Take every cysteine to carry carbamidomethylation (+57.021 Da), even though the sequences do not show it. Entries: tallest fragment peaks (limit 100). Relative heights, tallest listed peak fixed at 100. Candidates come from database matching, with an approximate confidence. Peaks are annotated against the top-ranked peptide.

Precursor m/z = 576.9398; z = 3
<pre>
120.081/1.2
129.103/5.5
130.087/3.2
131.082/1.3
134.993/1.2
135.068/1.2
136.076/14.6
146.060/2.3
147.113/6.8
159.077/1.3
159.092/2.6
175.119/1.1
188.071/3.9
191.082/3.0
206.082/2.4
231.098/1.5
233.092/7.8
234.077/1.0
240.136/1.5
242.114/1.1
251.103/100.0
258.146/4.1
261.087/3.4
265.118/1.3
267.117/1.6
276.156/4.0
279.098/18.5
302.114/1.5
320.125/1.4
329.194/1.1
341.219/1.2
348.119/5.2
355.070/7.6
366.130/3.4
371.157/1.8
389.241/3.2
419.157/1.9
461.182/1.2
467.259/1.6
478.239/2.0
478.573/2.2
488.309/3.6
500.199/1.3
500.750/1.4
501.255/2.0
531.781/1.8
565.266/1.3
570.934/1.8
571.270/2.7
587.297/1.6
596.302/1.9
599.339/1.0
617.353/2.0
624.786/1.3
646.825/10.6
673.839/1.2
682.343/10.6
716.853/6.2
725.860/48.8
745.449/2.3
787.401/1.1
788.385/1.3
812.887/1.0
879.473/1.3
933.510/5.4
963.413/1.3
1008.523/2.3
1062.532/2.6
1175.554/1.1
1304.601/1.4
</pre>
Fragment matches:
* 147.11 = y1 +K
* 276.16 = y2 +E
* 389.24 = y3 +L
* 488.31 = y4 +V
* 617.35 = y5 +E
* 745.45 = y6 +K
* 933.51 = y8 +GM
* 467.26 = y8(2+)
* 531.78 = y9(2+) +E
* 596.30 = y10(2+) +E
* 646.83 = y11(2+) +T
* 682.34 = y12(2+) +A
* 725.86 = y13(2+) +S
* 279.10 = b2 +DY
* 366.13 = b3 +S
* 129.10 = y1-H2O
* 130.09 = y1-NH3
* 258.15 = y2-H2O
* 599.34 = y5-H2O
* 587.30 = y10-H2O(2+)
* 716.85 = y13-H2O(2+)
* 261.09 = b2-H2O
* 348.12 = b3-H2O
* 419.16 = b4-H2O
* 251.10 = a2
* 570.93 = precursor-H2O(3+)
* 131.08 = int. SA-CO
* 159.08 = int. SA
* 231.10 = int. TE
* 136.08 = imm. Y
* 571.27 = precursor-H2O(3+) M+1
Candidate: DYSATEEGMKEVLEK
Estimated confidence: 99%
Modifications: none
Chemical formula: C73H117N17O29S
Calculated mass: 1727.7924 Da
Error: +3.0 ppm
Source protein: Lariat debranching enzyme (DBR1, Q9UK59)
Location: 316-330
Protein's organism: Homo sapiens
Measured neutral mass: 1727.798 Da

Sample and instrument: Source organism: Homo sapiens. Precursors were fragmented using HCD.